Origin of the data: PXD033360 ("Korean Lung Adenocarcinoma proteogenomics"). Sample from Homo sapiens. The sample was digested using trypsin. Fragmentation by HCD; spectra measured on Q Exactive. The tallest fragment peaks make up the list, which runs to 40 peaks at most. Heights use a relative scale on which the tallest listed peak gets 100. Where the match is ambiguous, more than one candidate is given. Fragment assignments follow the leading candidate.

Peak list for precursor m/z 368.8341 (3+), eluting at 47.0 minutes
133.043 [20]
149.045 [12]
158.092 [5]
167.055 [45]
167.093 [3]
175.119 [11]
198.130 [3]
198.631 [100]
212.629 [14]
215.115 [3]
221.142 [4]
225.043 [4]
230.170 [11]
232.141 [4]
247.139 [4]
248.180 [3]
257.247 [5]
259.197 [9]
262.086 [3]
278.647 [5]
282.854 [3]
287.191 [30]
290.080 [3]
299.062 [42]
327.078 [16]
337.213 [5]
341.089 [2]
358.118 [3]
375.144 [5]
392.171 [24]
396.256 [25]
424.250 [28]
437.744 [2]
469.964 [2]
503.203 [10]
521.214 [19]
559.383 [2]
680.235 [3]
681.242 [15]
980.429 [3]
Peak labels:
- b1, 287.191
- b2, 424.250
- a2, 396.256
- y3, 392.171
- immonium C(cam), 133.043
- y4, 521.214
- y5, 681.242
- b2++, 212.629
- whole tag, 230.170
- y1, 175.119
- y4-H2O, 503.203
- a1, 259.197
- y1-NH3, 158.092
- y3-NH3, 375.144
- y2, 232.141
- y2-NH3, 215.115
Proposed sequence: [+229.1629]-GHC[+57.0215]EC[+57.0215]GR (99%)
Molecular formula: C39[13C]4H70N15[15N]O14S2 | Precursor mass error: +0.1 ppm | Bonds covered: 6 of 6 | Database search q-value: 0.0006 | Species: Homo sapiens | Observed mass: 1103.480 Da | Order taken from the database: none